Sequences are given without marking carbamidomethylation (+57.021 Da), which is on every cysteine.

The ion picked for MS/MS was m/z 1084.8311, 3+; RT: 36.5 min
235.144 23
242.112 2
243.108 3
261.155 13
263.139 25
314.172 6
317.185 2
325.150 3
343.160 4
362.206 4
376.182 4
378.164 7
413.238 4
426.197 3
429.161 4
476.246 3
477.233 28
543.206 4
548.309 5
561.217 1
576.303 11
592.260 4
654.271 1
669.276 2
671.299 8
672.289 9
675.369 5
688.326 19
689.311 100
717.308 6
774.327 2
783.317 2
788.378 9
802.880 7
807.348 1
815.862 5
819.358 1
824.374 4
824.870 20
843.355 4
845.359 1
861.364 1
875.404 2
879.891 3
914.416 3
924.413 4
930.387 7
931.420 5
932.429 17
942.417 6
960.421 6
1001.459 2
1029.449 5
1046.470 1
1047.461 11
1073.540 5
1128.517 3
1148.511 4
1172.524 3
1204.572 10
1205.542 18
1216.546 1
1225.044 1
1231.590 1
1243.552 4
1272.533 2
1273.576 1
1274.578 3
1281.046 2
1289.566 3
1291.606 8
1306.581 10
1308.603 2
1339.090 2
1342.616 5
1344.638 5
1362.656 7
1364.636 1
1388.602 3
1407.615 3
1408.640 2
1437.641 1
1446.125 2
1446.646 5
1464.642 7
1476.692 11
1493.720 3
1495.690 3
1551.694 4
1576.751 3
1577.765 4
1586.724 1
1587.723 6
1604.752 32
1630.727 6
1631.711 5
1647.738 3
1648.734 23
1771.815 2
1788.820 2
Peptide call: VYVDVVFNHMSANQPSGTTGTAGSQP(+15.99)DTNNK
Conf.: confident, 99%
Molecular formula: C136H210N40O51S
Explained intensity: 58%
Bond coverage: 20 of 30
Neutral mass: 3251.471 Da
Identified fragments: 1604.752 b14, 477.233 b4, 263.139 b2, 235.144 a2, 1648.734 y17, 824.870 y17++, 1205.542 y12, 261.155 y2, 576.303 b5, 1047.461 y10, 1476.692 b13, 1204.572 b10, 1306.581 y13, 1291.606 b11, 1464.642 y15, 802.880 b14++, 1362.656 b12, 378.164 int YVD, 1630.727 y17-H2O, 1587.723 b14-NH3, 314.172 int VDV, 1344.638 b12-H2O, 1073.540 b9, 1631.711 y17-NH3, 548.309 a5, 1029.449 y10-H2O, 675.369 b6, 815.862 y17-H2O++, 1446.646 y15-H2O, 1148.511 y11, 343.160 int PSGT, 362.206 b3, 1551.694 y16, 1577.765 a14 isotope, 413.238 int VDVV, 1289.566 y25++, 1407.615 y14, 879.891 y18-H2O++, 476.246 y4, 914.416 b17-H2O++, 1274.578 b11-NH3, 1495.690 y29++, 1576.751 a14, 243.108 int NQ, 1339.090 y26++, 1281.046 y25-NH3++, 242.112 int QP(+15.99), 1788.820 b16, 1771.815 b16-NH3, 1446.125 y28++, 1437.641 y28-NH3++, 1586.724 b14-H2O

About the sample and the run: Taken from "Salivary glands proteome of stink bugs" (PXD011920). Recorded for this sample: material: salivary glands (mature females); extract: soluble protein, trypsin digest. Enzyme used for proteolysis: trypsin. Instrument of acquisition: Q Exactive Plus.